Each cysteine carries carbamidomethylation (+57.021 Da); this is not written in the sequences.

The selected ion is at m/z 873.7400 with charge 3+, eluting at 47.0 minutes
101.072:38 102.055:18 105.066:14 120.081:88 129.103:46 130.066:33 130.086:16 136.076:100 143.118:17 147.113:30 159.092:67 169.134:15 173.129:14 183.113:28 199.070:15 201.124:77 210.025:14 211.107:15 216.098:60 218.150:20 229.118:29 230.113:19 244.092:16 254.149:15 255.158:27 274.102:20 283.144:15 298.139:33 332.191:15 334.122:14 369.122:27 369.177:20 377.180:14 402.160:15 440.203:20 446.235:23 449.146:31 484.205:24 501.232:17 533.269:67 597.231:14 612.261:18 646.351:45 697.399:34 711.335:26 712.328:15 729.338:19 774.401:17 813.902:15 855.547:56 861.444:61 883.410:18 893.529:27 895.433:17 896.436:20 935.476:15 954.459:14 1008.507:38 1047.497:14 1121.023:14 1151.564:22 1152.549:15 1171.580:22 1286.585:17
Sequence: EVSADQVATVM[Oxidation]WDYFSQLSNNAK (0.80); EVSADQVATVMW[Oxidation]DYFSQLSNNAK (0.20)
Species: Homo sapiens
Identified fragments for the first candidate:
imm Q	101.072
a1	102.055
imm F	120.081
y1-18	129.103
y1-17	130.086
imm Y	136.076
y1	147.113
imm W	159.092
a2	201.124
b2-18	211.107
internal SQ	216.098
y2	218.150
b2	229.118
internal DQ	244.092
internal SAD	274.102
b3-18	298.139
y3	332.191
internal M[Oxidation]W	334.122
b4-18	369.177
internal SADQ	402.160
y4	446.235
internal M[Oxidation]WD	449.146
b5-18	484.205
y5	533.269
b6-18	612.261
y6	646.351
b7-18	711.335
b7-17	712.328
b7	729.338
y7	774.401
y8	861.444
b9-18	883.410
y9	1008.507
y20^2	1152.549
y10	1171.580
y11	1286.585

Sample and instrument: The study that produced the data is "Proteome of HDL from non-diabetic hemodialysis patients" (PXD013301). The sample material stems from Homo sapiens. Sample details: material: HDL from plasma; clinical group: hemodialysis, non-diabetic. Proteins were proteolysed with trypsin. Analysis was carried out on Q Exactive.